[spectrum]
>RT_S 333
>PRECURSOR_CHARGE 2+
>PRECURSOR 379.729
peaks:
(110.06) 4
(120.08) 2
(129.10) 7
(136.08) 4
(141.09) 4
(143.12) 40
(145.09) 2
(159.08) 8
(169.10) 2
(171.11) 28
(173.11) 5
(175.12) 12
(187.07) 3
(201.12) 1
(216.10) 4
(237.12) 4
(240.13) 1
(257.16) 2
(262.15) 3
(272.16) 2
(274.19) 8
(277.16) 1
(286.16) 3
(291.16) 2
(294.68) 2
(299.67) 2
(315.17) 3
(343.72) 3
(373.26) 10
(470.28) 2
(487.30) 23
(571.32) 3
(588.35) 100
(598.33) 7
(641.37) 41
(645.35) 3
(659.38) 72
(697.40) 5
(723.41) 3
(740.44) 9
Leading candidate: VATNVVR [very high]
PTMs: none
Molecular formula: C32H59N11O10
Explained intensity: 81%
Bonds covered: 6 of 6
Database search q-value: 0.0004
Precursor neutral mass: 757.443 Da
Peak identities: 143.12 (a2) | 171.11 (b2) | 175.12 (y1) | 216.10 (internal TN) | 257.16 (y2-17) | 272.16 (b3) | 274.19 (y2) | 286.16 (y5-17^2) | 294.68 (y5^2) | 315.17 (internal TNV) | 373.26 (y3) | 470.28 (y4-17) | 487.30 (y4) | 571.32 (y5-17) | 588.35 (y5) | 641.37 (y6-18) | 659.38 (y6)

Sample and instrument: Digestion enzyme: trypsin.